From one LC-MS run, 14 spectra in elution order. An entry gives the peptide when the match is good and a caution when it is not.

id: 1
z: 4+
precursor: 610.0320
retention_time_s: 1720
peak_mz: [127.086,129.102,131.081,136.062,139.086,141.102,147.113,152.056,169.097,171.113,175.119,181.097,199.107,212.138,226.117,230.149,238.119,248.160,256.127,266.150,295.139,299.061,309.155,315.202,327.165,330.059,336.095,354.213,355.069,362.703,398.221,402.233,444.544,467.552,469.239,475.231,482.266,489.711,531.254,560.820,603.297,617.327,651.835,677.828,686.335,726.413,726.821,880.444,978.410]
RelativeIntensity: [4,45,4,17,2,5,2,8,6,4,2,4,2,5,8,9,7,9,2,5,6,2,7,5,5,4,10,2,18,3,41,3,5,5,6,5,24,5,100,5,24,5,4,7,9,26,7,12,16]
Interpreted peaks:
| m/z | ion |
|---|---|
| 147.113 | y1 +K |
| 248.160 | y2 +T |
| 603.297 | y5 +PEE |
| 978.410 | y8 +PPT(ph) |
| 489.711 | y8++ |
| 444.544 | y11+++ +PQK |
| 230.149 | b2 +TK |
| 129.102 | y1-H2O |
| 686.335 | y6-H3PO4 |
| 880.444 | y8-H3PO4 |
| 212.138 | b2-H2O |
Best match: TKPTQAAGPSS(ph)PQKPPT(ph)PEETK, 55%; TKPTQAAGPS(ph)SPQKPPT(ph)PEETK, 15%; T(ph)KPTQAAGPSSPQKPPT(ph)PEETK, 10%; TKPT(ph)QAAGPSSPQKPPT(ph)PEETK, 10%
Same sequence; the site is what is uncertain.
Organism: Homo sapiens

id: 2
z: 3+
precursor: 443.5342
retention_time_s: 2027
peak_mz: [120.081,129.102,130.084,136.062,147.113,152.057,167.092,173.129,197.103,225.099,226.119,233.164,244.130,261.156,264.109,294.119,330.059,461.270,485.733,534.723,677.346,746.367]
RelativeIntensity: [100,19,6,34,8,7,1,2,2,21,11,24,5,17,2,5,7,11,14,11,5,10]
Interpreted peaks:
| m/z | ion |
|---|---|
| 147.113 | y1 +K |
| 461.270 | y4 +SLN |
| 677.346 | y6 +TD |
| 261.156 | b2 +FL |
| 534.723 | b9++ |
| 129.102 | y1-H2O |
| 130.084 | y1-NH3 |
| 244.130 | y2-NH3 |
| 746.367 | y7-H2O |
| 485.733 | b9-H3PO4++ |
| 233.164 | a2 |
| 197.103 | internal-HS-CO |
| 225.099 | internal-HS |
| 120.081 | F immonium |
Best match: FLS(ph)HSTDSLNK, 50%; FLSHS(ph)TDSLNK, 45%
Same sequence; the site is what is uncertain.
Organism: Homo sapiens

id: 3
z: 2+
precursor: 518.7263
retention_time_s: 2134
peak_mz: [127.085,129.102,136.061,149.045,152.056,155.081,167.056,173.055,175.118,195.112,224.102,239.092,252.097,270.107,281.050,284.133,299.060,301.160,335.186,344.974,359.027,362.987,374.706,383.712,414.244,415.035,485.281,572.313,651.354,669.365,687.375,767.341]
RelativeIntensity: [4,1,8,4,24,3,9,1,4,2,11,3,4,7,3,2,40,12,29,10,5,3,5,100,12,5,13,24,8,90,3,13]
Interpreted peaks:
| m/z | ion |
|---|---|
| 175.118 | y1 +R |
| 767.341 | y7 |
| 173.055 | b2 +DG |
| 270.107 | b3 +P |
| 301.160 | y3-H3PO4 |
| 414.244 | y4-H3PO4 |
| 485.281 | y5-H3PO4 |
| 572.313 | y6-H3PO4 |
| 669.365 | y7-H3PO4 |
| 335.186 | y7-H3PO4++ |
| 383.712 | y8-H3PO4++ |
| 252.097 | b3-H2O |
| 127.085 | internal-GP-CO |
| 155.081 | internal-GP |
| 195.112 | internal-PP |
Best match: DGPPSALGS(ph)R, 98%
Precursor mass error: -0.6 ppm
Organism: Homo sapiens

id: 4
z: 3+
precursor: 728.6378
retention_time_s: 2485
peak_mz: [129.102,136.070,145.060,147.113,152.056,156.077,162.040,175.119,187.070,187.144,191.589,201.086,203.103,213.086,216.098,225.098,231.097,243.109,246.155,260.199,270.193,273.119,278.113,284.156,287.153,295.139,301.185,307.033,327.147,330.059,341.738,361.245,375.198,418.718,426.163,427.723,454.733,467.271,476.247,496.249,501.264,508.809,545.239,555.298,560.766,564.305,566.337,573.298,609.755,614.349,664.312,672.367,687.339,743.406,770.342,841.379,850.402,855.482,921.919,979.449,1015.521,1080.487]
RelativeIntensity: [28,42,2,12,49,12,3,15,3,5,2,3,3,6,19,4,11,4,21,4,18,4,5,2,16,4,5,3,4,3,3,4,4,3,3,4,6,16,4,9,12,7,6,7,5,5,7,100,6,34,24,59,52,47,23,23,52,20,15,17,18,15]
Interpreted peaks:
| m/z | ion |
|---|---|
| 175.119 | y1 +R |
| 246.155 | y2 +A |
| 375.198 | y3 +E |
| 476.247 | y4 +T |
| 573.298 | y5 +P |
| 287.153 | y5++ |
| 687.339 | y6 +N |
| 850.402 | y7 +Y |
| 979.449 | y8 +E |
| 1080.487 | y9 +T |
| 270.193 | b2 +RI |
| 664.312 | b5 +S(ph)QV |
| 467.271 | b4-H3PO4 |
| 566.337 | b5-H3PO4 |
Best match: RIS(ph)QVSS(ph)GETEYNPTEAR, 50%; RIS(ph)QVS(ph)SGETEYNPTEAR, 45%
Same sequence; the site is what is uncertain.
Organism: Homo sapiens

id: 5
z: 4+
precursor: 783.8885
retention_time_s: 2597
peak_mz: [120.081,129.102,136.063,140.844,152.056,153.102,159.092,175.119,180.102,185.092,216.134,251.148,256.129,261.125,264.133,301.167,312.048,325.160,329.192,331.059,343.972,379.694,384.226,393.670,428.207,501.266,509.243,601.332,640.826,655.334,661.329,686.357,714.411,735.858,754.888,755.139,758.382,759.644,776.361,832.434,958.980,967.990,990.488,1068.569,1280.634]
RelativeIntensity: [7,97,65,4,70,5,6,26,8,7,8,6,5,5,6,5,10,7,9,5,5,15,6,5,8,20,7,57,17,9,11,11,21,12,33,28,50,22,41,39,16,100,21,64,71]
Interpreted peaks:
| m/z | ion |
|---|---|
| 175.119 | y1 +R |
| 601.332 | y5 |
| 301.167 | y5++ |
| 714.411 | y6 +L |
| 1068.569 | y10 |
| 1280.634 | y12 +PD |
| 640.826 | y12++ |
| 832.434 | y16++ |
| 967.990 | y19++ +PSS |
| 325.160 | b3 +(pyro)-QGR |
| 509.243 | b5 +PS |
| 958.980 | y19-H2O++ |
| 776.361 | b8-H3PO4 |
| 686.357 | b14-H3PO4++ |
| 185.092 | internal-PS |
| 216.134 | internal-SK |
| 256.129 | internal-SPA |
Best match: (pyro)-QGRPSPTS(ph)PVKPSSPASKPDGPAELPLTDR, 35%; (pyro)-QGRPSPTSPVKPSS(ph)PASKPDGPAELPLTDR, 30%; (pyro)-QGRPSPT(ph)SPVKPSSPASKPDGPAELPLTDR, 10%; (pyro)-QGRPS(ph)PTSPVKPSSPASKPDGPAELPLTDR, 5%
Same sequence; the site is what is uncertain.
Organism: Homo sapiens

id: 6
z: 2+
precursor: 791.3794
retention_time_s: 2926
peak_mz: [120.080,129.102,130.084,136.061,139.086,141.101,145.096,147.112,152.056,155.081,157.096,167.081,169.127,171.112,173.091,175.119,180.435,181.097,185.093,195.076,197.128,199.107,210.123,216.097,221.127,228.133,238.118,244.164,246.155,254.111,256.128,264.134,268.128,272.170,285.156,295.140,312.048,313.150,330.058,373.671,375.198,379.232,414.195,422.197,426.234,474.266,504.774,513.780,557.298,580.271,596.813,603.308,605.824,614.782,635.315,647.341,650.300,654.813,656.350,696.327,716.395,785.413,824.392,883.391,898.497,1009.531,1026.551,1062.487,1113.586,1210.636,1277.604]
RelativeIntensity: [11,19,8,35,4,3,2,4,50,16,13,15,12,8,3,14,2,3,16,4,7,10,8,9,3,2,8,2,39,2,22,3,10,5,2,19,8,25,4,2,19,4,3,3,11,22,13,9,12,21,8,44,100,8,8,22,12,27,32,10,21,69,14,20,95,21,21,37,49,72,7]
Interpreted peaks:
| m/z | ion |
|---|---|
| 175.119 | y1 +R |
| 246.155 | y2 +A |
| 375.198 | y3 +E |
| 474.266 | y4 +V |
| 603.308 | y5 +E |
| 716.395 | y6 +I |
| 883.391 | y7 +S(ph) |
| 654.813 | y11++ |
| 173.091 | b2 +AT |
| 785.413 | y7-H3PO4 |
| 898.497 | y8-H3PO4 |
| 1026.551 | y9-H3PO4 |
| 513.780 | y9-H3PO4++ |
| 1113.586 | y10-H3PO4 |
| 557.298 | y10-H3PO4++ |
| 1210.636 | y11-H3PO4 |
| 605.824 | y11-H3PO4++ |
| 656.350 | y12-H3PO4++ |
| 696.327 | y12-H2O++ |
| 155.081 | b2-H2O |
| 256.128 | b3-H2O |
| 145.096 | a2 |
| 157.096 | internal-PS-CO |
| 167.081 | internal-PS-H2O |
| 171.112 | internal-TP-CO |
| 181.097 | internal-TP-H2O |
| 185.093 | internal-PS |
| 199.107 | internal-TP |
| 216.097 | internal-SQ |
| 295.140 | internal-PSQ-H2O |
| 313.150 | internal-PSQ |
| 414.195 | internal-TPSQ |
| 426.234 | internal-PSQL |
Best match: ATTPSQLS(ph)IEVEAR, 99%
Precursor mass error: -0.3 ppm
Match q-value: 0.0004
Organism: Homo sapiens

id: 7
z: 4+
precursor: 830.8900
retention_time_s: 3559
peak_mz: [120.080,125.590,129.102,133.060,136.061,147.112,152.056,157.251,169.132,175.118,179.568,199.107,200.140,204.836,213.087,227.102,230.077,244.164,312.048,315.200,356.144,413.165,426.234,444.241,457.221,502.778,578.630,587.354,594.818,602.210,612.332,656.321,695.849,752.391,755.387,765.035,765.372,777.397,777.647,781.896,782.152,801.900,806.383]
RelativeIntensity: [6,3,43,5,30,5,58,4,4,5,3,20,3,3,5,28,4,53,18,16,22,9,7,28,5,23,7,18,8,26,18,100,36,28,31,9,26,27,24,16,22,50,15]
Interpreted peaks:
| m/z | ion |
|---|---|
| 147.112 | y1 +K |
| 244.164 | y2 +P |
| 315.200 | y3 +A |
| 444.241 | y4 +E |
| 656.321 | y6 +PD |
| 755.387 | y7 +V |
| 227.102 | b2 +PE |
| 356.144 | b3 +E |
| 602.210 | b5 +MD |
| 695.849 | b12++ |
| 752.391 | b13++ +L |
| 129.102 | y1-H2O |
| 426.234 | y4-H2O |
| 612.332 | y12-H3PO4++ |
| 199.107 | a2 |
| 806.383 | precursor-H3PO4++++ |
| 200.140 | internal-AK |
| 213.087 | internal-PD |
| 413.165 | internal-PDEA |
Best match: PEEMDKPLISLHLVDS(ph)DSS(ph)LAKVPDEAPK, 45%; PEEMDKPLISLHLVDS(ph)DS(ph)SLAKVPDEAPK, 35%
Same sequence; the site is what is uncertain.
Organism: Homo sapiens

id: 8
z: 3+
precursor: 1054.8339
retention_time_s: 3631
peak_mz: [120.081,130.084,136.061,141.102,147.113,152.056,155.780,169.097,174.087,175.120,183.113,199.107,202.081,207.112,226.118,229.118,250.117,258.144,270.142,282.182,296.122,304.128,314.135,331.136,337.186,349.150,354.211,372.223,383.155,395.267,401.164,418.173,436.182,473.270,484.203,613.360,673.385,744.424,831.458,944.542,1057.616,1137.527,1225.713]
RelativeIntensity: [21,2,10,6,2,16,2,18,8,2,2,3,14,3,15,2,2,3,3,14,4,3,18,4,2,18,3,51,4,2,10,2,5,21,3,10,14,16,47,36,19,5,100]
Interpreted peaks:
| m/z | ion |
|---|---|
| 147.113 | y1 +K |
| 372.223 | y3 +PQ |
| 473.270 | y4 +T |
| 673.385 | y6 +TV |
| 744.424 | y7 +A |
| 831.458 | y8 +S |
| 944.542 | y9 +L |
| 1057.616 | y10 +L |
| 1225.713 | y12 +PA |
| 613.360 | y12++ |
| 202.081 | b2 +NS |
| 349.150 | b3 +F |
| 436.182 | b4 +S |
| 130.084 | y1-NH3 |
| 258.144 | y2-NH3 |
| 354.211 | y3-H2O |
| 331.136 | b3-H2O |
| 418.173 | b4-H2O |
| 1137.527 | b10-H2O |
| 174.087 | a2 |
| 141.102 | internal-PA-CO |
| 169.097 | internal-PA |
| 199.107 | internal-PT |
| 226.118 | internal-PQ |
| 270.142 | internal-TPA |
| 282.182 | internal-PAL |
| 296.122 | internal-PTD-H2O |
| 314.135 | internal-PTD |
| 395.267 | internal-PALL |
| 401.164 | internal-PTDS |
| 120.081 | F immonium |
Best match: NSFSFSDEKLNS(ph)PTDSTPALLSATVTPQK, 60%; NSFSFS(ph)DEKLNSPTDSTPALLSATVTPQK, 10%; NSFSFSDEKLNSPTDST(ph)PALLSATVTPQK, 5%; NSFSFSDEKLNSPTDS(ph)TPALLSATVTPQK, 5%
Same sequence; the site is what is uncertain.
Organism: Homo sapiens

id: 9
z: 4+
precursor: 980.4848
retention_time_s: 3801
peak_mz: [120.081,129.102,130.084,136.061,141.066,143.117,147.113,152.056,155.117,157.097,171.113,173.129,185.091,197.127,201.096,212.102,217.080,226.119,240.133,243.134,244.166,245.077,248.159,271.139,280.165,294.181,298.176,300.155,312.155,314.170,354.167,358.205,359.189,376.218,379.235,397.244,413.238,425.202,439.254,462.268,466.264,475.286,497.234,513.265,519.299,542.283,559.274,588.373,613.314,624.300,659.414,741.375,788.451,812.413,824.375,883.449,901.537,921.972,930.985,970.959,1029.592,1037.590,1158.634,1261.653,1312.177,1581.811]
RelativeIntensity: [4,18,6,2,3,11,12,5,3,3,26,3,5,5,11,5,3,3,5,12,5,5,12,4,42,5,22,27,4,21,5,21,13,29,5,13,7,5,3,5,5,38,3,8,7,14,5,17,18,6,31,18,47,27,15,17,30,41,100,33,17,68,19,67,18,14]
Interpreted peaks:
| m/z | ion |
|---|---|
| 147.113 | y1 +K |
| 248.159 | y2 +T |
| 376.218 | y3 +Q |
| 475.286 | y4 +V |
| 588.373 | y5 +L |
| 659.414 | y6 +A |
| 788.451 | y7 +E |
| 901.537 | y8 +L |
| 1029.592 | y9 +Q |
| 1158.634 | y10 +E |
| 171.113 | b2 +VA |
| 300.155 | b3 +E |
| 413.238 | b4 +L |
| 542.283 | b5 +E |
| 613.314 | b6 +A |
| 741.375 | b7 +Q |
| 812.413 | b8 +A |
| 883.449 | b9 +A |
| 129.102 | y1-H2O |
| 130.084 | y1-NH3 |
| 358.205 | y3-H2O |
| 359.189 | y3-NH3 |
| 1261.653 | y24-H3PO4++ |
| 1312.177 | y25-H3PO4++ |
| 143.117 | a2 |
| 217.080 | internal-SE |
| 243.134 | internal-EL |
| 271.139 | internal-AQA |
| 280.165 | internal-VTP-H2O |
| 298.176 | internal-VTP |
| 314.170 | internal-AEL |
| 513.265 | internal-PTGEK |
Best match: VAELEAQAASEVTPTGEKEGLGQGQS(ph)LEQLEALVQTK, 75%; VAELEAQAASEVTPT(ph)GEKEGLGQGQSLEQLEALVQTK, 20%; VAELEAQAASEVT(ph)PTGEKEGLGQGQSLEQLEALVQTK, 5%
Same sequence; the site is what is uncertain.
Organism: Homo sapiens

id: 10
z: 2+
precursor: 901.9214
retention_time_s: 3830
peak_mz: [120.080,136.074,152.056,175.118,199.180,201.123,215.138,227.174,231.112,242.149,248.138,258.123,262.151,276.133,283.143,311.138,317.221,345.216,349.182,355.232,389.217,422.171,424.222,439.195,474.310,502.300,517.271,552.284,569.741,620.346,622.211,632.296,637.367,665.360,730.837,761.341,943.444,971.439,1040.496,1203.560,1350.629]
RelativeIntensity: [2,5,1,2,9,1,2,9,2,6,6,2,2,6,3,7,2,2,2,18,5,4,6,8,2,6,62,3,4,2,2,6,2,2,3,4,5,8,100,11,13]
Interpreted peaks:
| m/z | ion |
|---|---|
| 175.118 | y1 +R |
| 262.151 | y2 +S |
| 349.182 | y3 +S |
| 517.271 | y5 +PA |
| 632.296 | y6 +D |
| 761.341 | y7 +E |
| 569.741 | y10++ +PS(ph)L |
| 227.174 | b2 +LL |
| 355.232 | b3 +Q |
| 502.300 | b4 +F |
| 665.360 | b5 +Y |
| 943.444 | y9-H3PO4 |
| 1040.496 | y10-H3PO4 |
| 1203.560 | y11-H3PO4 |
| 1350.629 | y12-H3PO4 |
| 199.180 | a2 |
| 474.310 | a4 |
| 637.367 | a5 |
| 242.149 | internal-LQ |
| 248.138 | internal-QF-CO |
| 276.133 | internal-QF |
| 283.143 | internal-FY-CO |
| 311.138 | internal-FY |
| 389.217 | internal-LQF |
| 439.195 | internal-QFY |
| 622.211 | internal-PS(ph)LED |
| 120.080 | F immonium |
| 136.074 | Y immonium |
Best match: LLQFYPS(ph)LEDPASSR, 99%
Precursor mass error: -0.3 ppm
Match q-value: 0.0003
Organism: Homo sapiens

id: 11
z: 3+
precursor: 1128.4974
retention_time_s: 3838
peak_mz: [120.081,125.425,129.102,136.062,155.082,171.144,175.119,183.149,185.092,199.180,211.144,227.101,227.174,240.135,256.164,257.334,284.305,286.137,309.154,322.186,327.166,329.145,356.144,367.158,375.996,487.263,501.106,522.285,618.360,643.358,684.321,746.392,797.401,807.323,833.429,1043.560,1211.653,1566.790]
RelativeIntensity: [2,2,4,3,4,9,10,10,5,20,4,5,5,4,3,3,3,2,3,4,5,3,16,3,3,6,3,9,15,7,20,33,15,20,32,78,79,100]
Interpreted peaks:
| m/z | ion |
|---|---|
| 175.119 | y1 +R |
| 322.186 | y2 +F |
| 746.392 | y6 |
| 833.429 | y7 +S |
| 1043.560 | y9 +PL |
| 522.285 | y9++ |
| 1211.653 | y11 +PA |
| 1566.790 | y14 +PEE |
| 227.174 | b2 +LL |
| 684.321 | b7-H3PO4 |
| 797.401 | b8-H3PO4 |
| 199.180 | a2 |
| 183.149 | internal-LP-CO |
| 185.092 | internal-SP |
| 211.144 | internal-LP |
| 227.101 | internal-PE |
| 356.144 | internal-PEE |
| 120.081 | F immonium |
Best match: LLGS(ph)SEDLSSDSES(ph)HLPEEPAPLSPQQAFR, 15%; LLGS(ph)SEDLSS(ph)DSESHLPEEPAPLSPQQAFR, 10%; LLGS(ph)SEDLSSDS(ph)ESHLPEEPAPLSPQQAFR, 10%; LLGSS(ph)EDLSSDSES(ph)HLPEEPAPLSPQQAFR, 10%
Same sequence; the site is what is uncertain.

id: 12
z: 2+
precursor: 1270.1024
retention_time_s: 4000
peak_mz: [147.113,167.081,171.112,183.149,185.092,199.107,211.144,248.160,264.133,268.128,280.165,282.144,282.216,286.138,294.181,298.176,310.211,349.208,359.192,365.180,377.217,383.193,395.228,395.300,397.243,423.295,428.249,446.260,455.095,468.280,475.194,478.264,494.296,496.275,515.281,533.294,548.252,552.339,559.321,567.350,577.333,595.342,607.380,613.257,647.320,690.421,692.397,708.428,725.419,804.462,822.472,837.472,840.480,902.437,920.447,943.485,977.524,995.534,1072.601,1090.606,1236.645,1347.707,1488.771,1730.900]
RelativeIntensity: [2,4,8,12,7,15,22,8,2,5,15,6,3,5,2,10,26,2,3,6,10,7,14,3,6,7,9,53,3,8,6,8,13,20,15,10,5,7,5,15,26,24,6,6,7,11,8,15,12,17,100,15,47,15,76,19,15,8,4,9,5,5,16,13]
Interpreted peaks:
| m/z | ion |
|---|---|
| 147.113 | y1 +K |
| 248.160 | y2 +T |
| 349.208 | y3 +T |
| 446.260 | y4 +P |
| 613.257 | y5 +S(ph) |
| 920.447 | y8 +PPL |
| 199.107 | b2 +TP |
| 286.138 | b3 +S |
| 383.193 | b4 +P |
| 496.275 | b5 +L |
| 595.342 | b6 +V |
| 708.428 | b7 +L |
| 837.472 | b8 +E |
| 995.534 | b10 +GT |
| 428.249 | y4-H2O |
| 515.281 | y5-H3PO4 |
| 725.419 | y7-H3PO4 |
| 822.472 | y8-H3PO4 |
| 902.437 | y8-H2O |
| 268.128 | b3-H2O |
| 365.180 | b4-H2O |
| 478.264 | b5-H2O |
| 577.333 | b6-H2O |
| 690.421 | b7-H2O |
| 977.524 | b10-H2O |
| 1090.606 | b11-H2O |
| 1347.707 | b13-H2O |
| 171.112 | a2 |
| 468.280 | a5 |
| 567.350 | a6 |
| 167.081 | internal-PS-H2O |
| 183.149 | internal-PL-CO |
| 185.092 | internal-PS |
| 211.144 | internal-PL |
| 264.133 | internal-PSP-H2O |
| 280.165 | internal-SPL-H2O |
| 282.144 | internal-PSP |
| 298.176 | internal-SPL |
| 310.211 | internal-PLV |
| 395.228 | internal-PSPL |
| 397.243 | internal-SPLV |
| 423.295 | internal-PLVL |
| 475.194 | internal-S(ph)PPL |
| 494.296 | internal-PSPLV |
| 552.339 | internal-PLVLE |
| 607.380 | internal-PSPLVL |
Best match: TPSPLVLEGTIEQSS(ph)PPLS(ph)PTTK, 85%; TPSPLVLEGTIEQS(ph)SPPLS(ph)PTTK, 10%
Same sequence; the site is what is uncertain.
Precursor mass error: -0.2 ppm
Organism: Homo sapiens

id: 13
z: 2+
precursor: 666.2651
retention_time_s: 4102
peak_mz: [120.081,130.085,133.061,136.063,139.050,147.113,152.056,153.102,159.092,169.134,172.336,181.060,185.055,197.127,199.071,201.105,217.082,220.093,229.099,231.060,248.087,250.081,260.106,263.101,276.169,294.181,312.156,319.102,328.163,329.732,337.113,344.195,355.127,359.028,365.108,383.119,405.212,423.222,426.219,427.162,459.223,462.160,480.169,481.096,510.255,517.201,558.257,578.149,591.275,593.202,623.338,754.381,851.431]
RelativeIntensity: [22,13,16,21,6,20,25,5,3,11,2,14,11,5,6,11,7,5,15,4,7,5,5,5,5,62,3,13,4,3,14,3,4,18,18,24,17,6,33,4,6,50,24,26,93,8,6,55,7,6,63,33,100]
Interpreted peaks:
| m/z | ion |
|---|---|
| 147.113 | y1 +K |
| 294.181 | y2 +F |
| 423.222 | y3 +E |
| 510.255 | y4 +S |
| 623.338 | y5 +L |
| 754.381 | y6 +M |
| 851.431 | y7 +P |
| 426.219 | y7++ |
| 199.071 | b2 +(pyro)-QS |
| 481.096 | b4 +S(ph)D |
| 578.149 | b5 +P |
| 130.085 | y1-NH3 |
| 276.169 | y2-H2O |
| 405.212 | y3-H2O |
| 181.060 | b2-H2O |
| 383.119 | b4-H3PO4 |
| 480.169 | b5-H3PO4 |
| 201.105 | internal-PM-CO |
| 217.082 | internal-SE |
| 229.099 | internal-PM |
| 558.257 | internal-PMLSE |
| 120.081 | F immonium |
Best match: (pyro)-QSS(ph)DPMLSEFK, 90%; (pyro)-QS(ph)SDPMLSEFK, 10%
Same sequence; the site is what is uncertain.
Precursor mass error: +0.3 ppm
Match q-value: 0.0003
Organism: Homo sapiens

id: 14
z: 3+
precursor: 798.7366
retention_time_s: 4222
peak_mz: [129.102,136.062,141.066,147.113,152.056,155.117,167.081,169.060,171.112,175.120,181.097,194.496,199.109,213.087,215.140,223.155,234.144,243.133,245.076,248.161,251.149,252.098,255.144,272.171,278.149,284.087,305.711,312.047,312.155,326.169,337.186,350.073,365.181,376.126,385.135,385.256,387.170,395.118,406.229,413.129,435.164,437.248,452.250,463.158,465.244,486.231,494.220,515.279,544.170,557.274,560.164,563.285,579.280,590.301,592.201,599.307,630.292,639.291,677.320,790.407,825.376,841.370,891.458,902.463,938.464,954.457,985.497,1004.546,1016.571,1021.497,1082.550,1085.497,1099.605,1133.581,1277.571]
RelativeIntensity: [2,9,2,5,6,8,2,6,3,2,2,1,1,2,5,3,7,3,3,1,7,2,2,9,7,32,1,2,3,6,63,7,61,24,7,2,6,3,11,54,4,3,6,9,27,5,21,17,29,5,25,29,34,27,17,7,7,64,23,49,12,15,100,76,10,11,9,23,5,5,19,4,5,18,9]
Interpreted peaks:
| m/z | ion |
|---|---|
| 175.120 | y1 +R |
| 272.171 | y2 +P |
| 385.256 | y3 +L |
| 902.463 | y8 |
| 1277.571 | y11 +PPT(ph) |
| 639.291 | y11++ |
| 251.149 | b2 +HL |
| 465.244 | b4 +DV |
| 677.320 | b6 +PD |
| 790.407 | b7 +I |
| 452.250 | b8++ +I |
| 1016.571 | b9 +I |
| 255.144 | y2-NH3 |
| 985.497 | y9-H3PO4 |
| 1082.550 | y10-H3PO4 |
| 590.301 | y11-H3PO4++ |
| 630.292 | y11-H2O++ |
| 1099.605 | b10-H2O |
| 223.155 | a2 |
| 437.248 | a4 |
| 312.155 | internal-DVP |
| 326.169 | internal-PDI |
| 376.126 | internal-PPT(ph) |
| 387.170 | internal-PTGM |
Best match: HLDVPDIIITPPT(ph)PTGMMLPR, 98%
Precursor mass error: -0.4 ppm
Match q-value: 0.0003
Organism: Homo sapiens

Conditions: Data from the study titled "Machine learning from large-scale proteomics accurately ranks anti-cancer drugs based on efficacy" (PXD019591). Source species: Homo sapiens. Cleaved with trypsin. Measurements were performed with Q Exactive Plus as the instrument.